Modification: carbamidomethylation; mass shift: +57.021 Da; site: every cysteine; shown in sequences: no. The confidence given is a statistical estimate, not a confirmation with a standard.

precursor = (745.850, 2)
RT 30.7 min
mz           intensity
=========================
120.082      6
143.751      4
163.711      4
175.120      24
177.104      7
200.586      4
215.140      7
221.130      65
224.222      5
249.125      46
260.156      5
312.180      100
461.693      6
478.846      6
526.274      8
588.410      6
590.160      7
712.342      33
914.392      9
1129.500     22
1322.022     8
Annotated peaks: 175.120 [y1 +R], 312.180 [y2 +H], 526.274 [y4 +VD], 712.342 [y6 +GE], 914.392 [y8 +SN[Deamidated]], 1129.500 [y10 +TN], 249.125 [b2 +TF], 221.130 [a2], 215.140 [internal IT], 120.082 [imm. F]
First choice: TFITNSN[Deamidated]GEVDHR (prob. 98%)
Elemental formula: C62H95N19O24 | Calculated mass: 1489.6797 Da | Explained intensity: 84% | Cleavages seen: 7 of 12 | Protein: Zinc finger protein 281 (ZNF281, Q9Y2X9) | Position in protein: 848-860 | Taxon: Homo sapiens

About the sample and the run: The material is from Homo sapiens. The data were collected using HCD fragmentation.